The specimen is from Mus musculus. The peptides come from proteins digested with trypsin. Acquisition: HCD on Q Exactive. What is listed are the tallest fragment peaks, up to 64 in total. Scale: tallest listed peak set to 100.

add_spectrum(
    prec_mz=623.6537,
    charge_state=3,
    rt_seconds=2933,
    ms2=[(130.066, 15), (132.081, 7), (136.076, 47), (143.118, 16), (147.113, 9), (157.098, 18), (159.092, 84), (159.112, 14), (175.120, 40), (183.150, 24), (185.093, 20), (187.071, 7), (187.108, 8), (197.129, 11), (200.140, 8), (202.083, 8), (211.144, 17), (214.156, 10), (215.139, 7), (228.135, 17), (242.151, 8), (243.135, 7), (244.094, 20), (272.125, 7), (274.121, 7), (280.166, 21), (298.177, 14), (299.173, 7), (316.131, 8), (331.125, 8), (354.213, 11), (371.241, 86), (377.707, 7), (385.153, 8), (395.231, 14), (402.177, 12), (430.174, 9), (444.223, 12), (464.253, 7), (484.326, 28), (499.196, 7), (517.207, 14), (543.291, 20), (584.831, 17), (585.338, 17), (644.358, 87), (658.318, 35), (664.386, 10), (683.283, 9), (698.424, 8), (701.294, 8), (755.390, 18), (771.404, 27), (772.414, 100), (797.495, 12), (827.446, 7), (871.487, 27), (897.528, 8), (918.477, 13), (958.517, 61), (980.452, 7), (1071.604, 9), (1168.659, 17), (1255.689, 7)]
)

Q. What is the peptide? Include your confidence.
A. GGEWSPSPLSVQC(cam)IPVR (0.99)

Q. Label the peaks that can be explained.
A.
mz,ion
157.10,int SP-CO
159.09,imm W
159.11,int SV-CO
175.12,y1
183.15,int PL-CO
185.09,int SP
187.07,int GE
187.11,int SV
197.13,int PV
200.14,int VQ-CO
211.14,int PL
228.14,int VQ
244.09,b3
272.13,int SPS
274.12,int WS
280.17,int SPL-H2O
298.18,int SPL
316.13,int EW
354.21,y3-NH3
371.24,y3
395.23,int PSPL
402.18,a4
430.17,b4
484.33,y4
499.20,b5-H2O
517.21,b5
584.83,y10²⁺
585.34,y10²⁺ isotope
644.36,y5
683.28,b7-H2O
701.29,b7
755.39,y6-NH3
772.41,y6
871.49,y7
958.52,y8
980.45,b10-H2O
1071.60,y9
1168.66,y10
1255.69,y11

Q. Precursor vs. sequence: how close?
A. The error is +7.6 ppm, given a calculated m/z of 623.6490.

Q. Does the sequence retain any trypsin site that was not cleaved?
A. Zero missed sites.

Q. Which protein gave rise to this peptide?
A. Sushi, von Willebrand factor type A, EGF and pentraxin domain-containing protein 1 (Svep1, A2AVA0), residues 2128 to 2144.

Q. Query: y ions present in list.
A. y1, y3, y4, y5, y6, y7, y8, y9, y10 and y11.